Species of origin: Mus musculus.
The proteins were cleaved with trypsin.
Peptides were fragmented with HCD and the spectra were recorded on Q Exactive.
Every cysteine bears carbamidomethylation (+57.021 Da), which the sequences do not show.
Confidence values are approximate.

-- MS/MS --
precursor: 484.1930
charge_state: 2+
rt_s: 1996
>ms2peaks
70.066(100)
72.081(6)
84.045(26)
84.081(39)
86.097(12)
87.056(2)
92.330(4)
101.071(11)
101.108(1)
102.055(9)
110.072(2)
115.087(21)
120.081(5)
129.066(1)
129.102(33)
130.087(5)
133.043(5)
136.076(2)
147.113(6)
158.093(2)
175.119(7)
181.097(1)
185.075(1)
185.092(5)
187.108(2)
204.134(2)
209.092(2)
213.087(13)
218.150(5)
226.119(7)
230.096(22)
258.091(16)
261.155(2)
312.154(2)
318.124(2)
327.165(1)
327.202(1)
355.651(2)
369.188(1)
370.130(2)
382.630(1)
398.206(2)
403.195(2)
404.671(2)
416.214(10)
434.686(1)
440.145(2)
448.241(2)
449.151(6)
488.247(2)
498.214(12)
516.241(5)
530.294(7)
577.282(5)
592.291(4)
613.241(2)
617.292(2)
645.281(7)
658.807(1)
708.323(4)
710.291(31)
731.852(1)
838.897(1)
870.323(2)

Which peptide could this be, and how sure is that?
PCPDYCR (98%)

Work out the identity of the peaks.
Imm-P 70.066, Imm-C(cam) 133.043, Imm-Y 136.076, y1-17 158.093, y1 175.119, a2 230.096, b2 258.091, y2-17 318.124, y5^2 355.651, y3 498.214, y4 613.241, y5 710.291, y6 870.323

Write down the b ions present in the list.
b2.

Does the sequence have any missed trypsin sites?
No, none.